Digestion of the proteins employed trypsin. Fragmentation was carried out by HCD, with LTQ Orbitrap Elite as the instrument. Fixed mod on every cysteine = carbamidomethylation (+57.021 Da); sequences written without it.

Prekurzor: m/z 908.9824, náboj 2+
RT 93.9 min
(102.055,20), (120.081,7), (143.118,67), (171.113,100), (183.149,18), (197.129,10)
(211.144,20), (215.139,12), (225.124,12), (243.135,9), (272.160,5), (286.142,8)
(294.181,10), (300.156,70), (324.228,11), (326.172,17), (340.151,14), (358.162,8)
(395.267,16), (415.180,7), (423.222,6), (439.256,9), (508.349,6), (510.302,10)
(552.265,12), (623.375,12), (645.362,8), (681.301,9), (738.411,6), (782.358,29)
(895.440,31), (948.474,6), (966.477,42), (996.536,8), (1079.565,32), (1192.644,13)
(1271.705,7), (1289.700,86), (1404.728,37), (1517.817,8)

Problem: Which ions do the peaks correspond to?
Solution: y2 (294.18), y3 (423.22), y4 (552.27), y6 (782.36), y7 (895.44), y8 (966.48), y9 (1079.57), y10 (1192.64), y11 (1289.70), y12 (1404.73), y13 (1517.82), b2 (171.11), b3 (300.16), b7 (738.41), y8-H2O (948.47), a2 (143.12), a3 (272.16), int. PL-CO (183.15), int. LT-H2O (197.13), int. PL (211.14), int. LT (215.14), int. LE-H2O (225.12), int. LE (243.14), int. PLL (324.23), int. IDP (326.17), int. EID-H2O (340.15), int. EID (358.16), int. PLLA (395.27), int. IDPL (439.26), int. PLLAL (508.35), immonium E (102.06), immonium F (120.08)

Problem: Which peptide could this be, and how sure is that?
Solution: GLEIDPLLALTEEEFK
Conf.: 0.99